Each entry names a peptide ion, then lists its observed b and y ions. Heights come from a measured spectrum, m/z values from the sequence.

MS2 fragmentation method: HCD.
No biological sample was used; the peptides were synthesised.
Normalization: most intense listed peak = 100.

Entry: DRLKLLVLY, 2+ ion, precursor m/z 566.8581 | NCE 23
mz: 182.08; rel_int: 10.0; label: y1
mz: 272.14; rel_int: 2.0; label: b2
mz: 295.17; rel_int: 28.0; label: y2
mz: 370.24; rel_int: 2.0; label: b6^2+
mz: 385.22; rel_int: 2.0; label: b3
mz: 394.23; rel_int: 3.0; label: y3
mz: 419.78; rel_int: 21.0; label: b7^2+
mz: 476.32; rel_int: 100.0; label: b8^2+
mz: 509.34; rel_int: 27.0; label: y8^2+
mz: 513.31; rel_int: 3.0; label: b4
mz: 626.40; rel_int: 5.0; label: b5
mz: 739.48; rel_int: 11.0; label: b6
mz: 838.55; rel_int: 29.0; label: b7
mz: 951.63; rel_int: 2.0; label: b8

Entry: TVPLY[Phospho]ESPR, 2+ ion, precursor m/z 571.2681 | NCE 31
mz: 201.12; rel_int: 3.0; label: b2
mz: 272.17; rel_int: 2.0; label: y2
mz: 359.20; rel_int: 2.0; label: y3
mz: 422.68; rel_int: 2.0; label: y6^2+
mz: 471.21; rel_int: 100.0; label: y7^2+
mz: 488.25; rel_int: 2.0; label: y4
mz: 731.28; rel_int: 11.0; label: y5
mz: 844.36; rel_int: 8.0; label: y6
mz: 941.41; rel_int: 21.0; label: y7

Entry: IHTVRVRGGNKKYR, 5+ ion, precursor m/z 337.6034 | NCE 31
mz: 175.12; rel_int: 31.0; label: y1
mz: 233.64; rel_int: 5.0; label: y3^2+
mz: 251.15; rel_int: 5.0; label: b2
mz: 297.69; rel_int: 2.0; label: y4^2+
mz: 326.86; rel_int: 2.0; label: y8^3+
mz: 338.18; rel_int: 100.0; label: y2
mz: 352.20; rel_int: 2.0; label: b3
mz: 354.71; rel_int: 2.0; label: y5^2+
mz: 364.21; rel_int: 2.0; label: b10^3+
mz: 383.22; rel_int: 4.0; label: y6^2+
mz: 406.91; rel_int: 2.0; label: b11^3+
mz: 411.73; rel_int: 3.0; label: y7^2+
mz: 411.91; rel_int: 9.0; label: y10^3+
mz: 444.94; rel_int: 5.0; label: y11^3+
mz: 451.27; rel_int: 1.0; label: b4
mz: 466.28; rel_int: 32.0; label: y3
mz: 478.62; rel_int: 30.0; label: y12^3+
mz: 489.78; rel_int: 7.0; label: y8^2+
mz: 539.32; rel_int: 3.0; label: y9^2+
mz: 545.82; rel_int: 1.0; label: b10^2+
mz: 594.37; rel_int: 1.0; label: y4
mz: 617.37; rel_int: 1.0; label: y10^2+

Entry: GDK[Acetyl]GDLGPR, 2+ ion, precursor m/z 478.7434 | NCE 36
mz: 173.06; rel_int: 7.0; label: b2
mz: 175.12; rel_int: 10.0; label: y1
mz: 272.17; rel_int: 11.0; label: y2
mz: 329.19; rel_int: 36.0; label: y3
mz: 343.16; rel_int: 28.0; label: b3
mz: 392.72; rel_int: 7.0; label: y7^2+
mz: 400.18; rel_int: 1.0; label: b4
mz: 442.28; rel_int: 92.0; label: y4
mz: 557.30; rel_int: 24.0; label: y5
mz: 614.33; rel_int: 100.0; label: y6
mz: 784.43; rel_int: 17.0; label: y7

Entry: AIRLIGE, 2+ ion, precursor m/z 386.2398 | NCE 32
mz: 148.06; rel_int: 77.0; label: y1
mz: 185.13; rel_int: 10.0; label: b2
mz: 205.08; rel_int: 66.0; label: y2
mz: 318.17; rel_int: 3.0; label: y3
mz: 341.23; rel_int: 100.0; label: b3
mz: 454.31; rel_int: 91.0; label: b4
mz: 567.40; rel_int: 50.0; label: b5
mz: 587.35; rel_int: 93.0; label: y5
mz: 624.42; rel_int: 47.0; label: b6
mz: 700.44; rel_int: 19.0; label: y6

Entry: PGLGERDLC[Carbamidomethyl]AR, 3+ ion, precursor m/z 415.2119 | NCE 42
mz: 155.08; rel_int: 47.0; label: b2
mz: 175.12; rel_int: 100.0; label: y1
mz: 246.16; rel_int: 20.0; label: y2
mz: 268.17; rel_int: 3.0; label: b3
mz: 325.19; rel_int: 2.0; label: b4
mz: 395.70; rel_int: 13.0; label: y6^2+
mz: 406.19; rel_int: 29.0; label: y3
mz: 454.23; rel_int: 3.0; label: b5
mz: 488.74; rel_int: 12.0; label: y8^2+
mz: 519.27; rel_int: 63.0; label: y4
mz: 545.28; rel_int: 10.0; label: y9^2+
mz: 573.79; rel_int: 44.0; label: y10^2+
mz: 634.30; rel_int: 41.0; label: y5

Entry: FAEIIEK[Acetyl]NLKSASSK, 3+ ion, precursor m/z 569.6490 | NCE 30
mz: 147.11; rel_int: 8.0; label: y1
mz: 219.11; rel_int: 40.0; label: b2
mz: 234.14; rel_int: 10.0; label: y2
mz: 321.18; rel_int: 4.0; label: y3
mz: 348.16; rel_int: 26.0; label: b3
mz: 392.21; rel_int: 1.0; label: y4
mz: 461.24; rel_int: 5.0; label: b4
mz: 479.25; rel_int: 10.0; label: y5
mz: 502.79; rel_int: 15.0; label: y9^2+
mz: 567.31; rel_int: 41.0; label: y10^2+
mz: 607.34; rel_int: 8.0; label: y6
mz: 614.85; rel_int: 3.0; label: b10^2+
mz: 623.85; rel_int: 96.0; label: y11^2+
mz: 680.40; rel_int: 68.0; label: y12^2+
mz: 720.43; rel_int: 5.0; label: y7
mz: 744.92; rel_int: 100.0; label: y13^2+
mz: 780.44; rel_int: 51.0; label: y14^2+
mz: 834.47; rel_int: 11.0; label: y8
mz: 1004.57; rel_int: 8.0; label: y9
mz: 1133.62; rel_int: 14.0; label: y10
mz: 1246.70; rel_int: 5.0; label: y11

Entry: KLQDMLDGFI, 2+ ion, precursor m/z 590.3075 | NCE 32
mz: 132.10; rel_int: 100.0; label: y1
mz: 242.19; rel_int: 5.0; label: b2
mz: 279.17; rel_int: 28.0; label: y2
mz: 336.19; rel_int: 3.0; label: y3
mz: 365.20; rel_int: 2.0; label: b6^2+
mz: 370.24; rel_int: 15.0; label: b3
mz: 422.72; rel_int: 7.0; label: b7^2+
mz: 451.22; rel_int: 3.0; label: y4
mz: 485.27; rel_int: 13.0; label: b4
mz: 616.31; rel_int: 27.0; label: b5
mz: 729.40; rel_int: 27.0; label: b6
mz: 844.42; rel_int: 20.0; label: b7
mz: 901.44; rel_int: 75.0; label: b8
mz: 1048.51; rel_int: 42.0; label: b9

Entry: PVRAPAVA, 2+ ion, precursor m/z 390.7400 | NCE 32
mz: 189.12; rel_int: 9.0; label: y2
mz: 197.13; rel_int: 2.0; label: b2
mz: 212.64; rel_int: 4.0; label: b4^2+
mz: 261.16; rel_int: 8.0; label: b5^2+
mz: 296.68; rel_int: 13.0; label: b6^2+
mz: 353.23; rel_int: 5.0; label: b3
mz: 424.27; rel_int: 11.0; label: b4
mz: 521.32; rel_int: 1.0; label: b5
mz: 584.35; rel_int: 3.0; label: y6
mz: 592.36; rel_int: 100.0; label: b6
mz: 683.42; rel_int: 4.0; label: y7
mz: 691.42; rel_int: 9.0; label: b7

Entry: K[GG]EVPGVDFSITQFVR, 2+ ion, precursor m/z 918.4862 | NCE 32
mz: 175.12; rel_int: 4.0; label: y1
mz: 274.19; rel_int: 1.0; label: y2
mz: 372.19; rel_int: 13.0; label: b2
mz: 471.26; rel_int: 41.0; label: b3
mz: 549.31; rel_int: 2.0; label: y4
mz: 625.33; rel_int: 2.0; label: b5
mz: 650.36; rel_int: 5.0; label: y5
mz: 683.36; rel_int: 10.0; label: y12^2+
mz: 724.40; rel_int: 2.0; label: b6
mz: 732.90; rel_int: 4.0; label: y13^2+
mz: 763.45; rel_int: 3.0; label: y6
mz: 850.48; rel_int: 4.0; label: y7
mz: 997.55; rel_int: 12.0; label: y8
mz: 1112.57; rel_int: 15.0; label: y9
mz: 1211.64; rel_int: 3.0; label: y10
mz: 1268.66; rel_int: 9.0; label: y11
mz: 1365.72; rel_int: 100.0; label: y12
mz: 1464.78; rel_int: 10.0; label: y13
mz: 1593.83; rel_int: 2.0; label: y14

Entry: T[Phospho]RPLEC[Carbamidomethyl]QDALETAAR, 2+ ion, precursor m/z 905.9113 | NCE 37
mz: 175.12; rel_int: 53.0; label: y1
mz: 246.16; rel_int: 8.0; label: y2
mz: 418.24; rel_int: 39.0; label: y4
mz: 547.28; rel_int: 10.0; label: y5
mz: 660.37; rel_int: 4.0; label: y6
mz: 731.40; rel_int: 82.0; label: y7
mz: 737.35; rel_int: 28.0; label: y13^2+
mz: 815.40; rel_int: 100.0; label: y14^2+
mz: 846.43; rel_int: 16.0; label: y8
mz: 974.49; rel_int: 15.0; label: y9
mz: 1134.52; rel_int: 44.0; label: y10
mz: 1263.56; rel_int: 27.0; label: y11
mz: 1376.65; rel_int: 15.0; label: y12
mz: 1473.70; rel_int: 95.0; label: y13

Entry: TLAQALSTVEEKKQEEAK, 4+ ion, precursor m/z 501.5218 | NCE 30
mz: 147.11; rel_int: 7.0; label: y1
mz: 215.14; rel_int: 39.0; label: b2
mz: 218.15; rel_int: 16.0; label: y2
mz: 286.18; rel_int: 5.0; label: b3
mz: 347.19; rel_int: 4.0; label: y3
mz: 406.55; rel_int: 2.0; label: y10^3+
mz: 414.23; rel_int: 10.0; label: b4
mz: 430.75; rel_int: 5.0; label: y7^2+
mz: 440.23; rel_int: 4.0; label: y11^3+
mz: 467.26; rel_int: 12.0; label: b13^3+
mz: 469.24; rel_int: 7.0; label: y12^3+
mz: 476.24; rel_int: 3.0; label: y4
mz: 485.27; rel_int: 24.0; label: b5
mz: 495.27; rel_int: 8.0; label: y8^2+
mz: 559.79; rel_int: 24.0; label: y9^2+
mz: 573.30; rel_int: 3.0; label: y15^3+
mz: 596.98; rel_int: 1.0; label: y16^3+
mz: 598.36; rel_int: 3.0; label: b6
mz: 604.29; rel_int: 6.0; label: y5
mz: 609.32; rel_int: 30.0; label: y10^2+
mz: 659.85; rel_int: 32.0; label: y11^2+
mz: 703.36; rel_int: 100.0; label: y12^2+
mz: 732.39; rel_int: 12.0; label: y6
mz: 759.90; rel_int: 28.0; label: y13^2+
mz: 795.42; rel_int: 76.0; label: y14^2+
mz: 859.45; rel_int: 4.0; label: y15^2+
mz: 860.48; rel_int: 6.0; label: y7
mz: 989.53; rel_int: 5.0; label: y8
mz: 1118.57; rel_int: 6.0; label: y9